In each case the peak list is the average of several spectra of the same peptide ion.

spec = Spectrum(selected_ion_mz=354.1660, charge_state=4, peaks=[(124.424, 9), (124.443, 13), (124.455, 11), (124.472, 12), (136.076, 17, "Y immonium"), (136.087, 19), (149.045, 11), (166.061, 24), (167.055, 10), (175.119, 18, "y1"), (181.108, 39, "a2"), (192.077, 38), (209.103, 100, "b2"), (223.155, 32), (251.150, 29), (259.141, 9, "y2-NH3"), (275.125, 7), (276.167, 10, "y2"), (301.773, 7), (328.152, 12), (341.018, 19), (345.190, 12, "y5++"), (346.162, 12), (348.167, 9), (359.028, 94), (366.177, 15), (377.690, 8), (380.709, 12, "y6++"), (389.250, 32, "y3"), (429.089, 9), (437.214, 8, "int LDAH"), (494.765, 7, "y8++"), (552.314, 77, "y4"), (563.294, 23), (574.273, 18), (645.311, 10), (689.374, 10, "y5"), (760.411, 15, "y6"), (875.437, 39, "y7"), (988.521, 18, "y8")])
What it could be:
- AHH[+79.9663]LDAHYITR: firm
Cleavages seen: 9 of 10
Protein: Bifunctional chorismate mutase/prephenate dehydratase (pheA, P0A9J8)
Protein's organism: Escherichia coli
Order taken from the database: A1-H2

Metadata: This sample is of Escherichia coli origin. The technique used to fragment the peptides was HCD.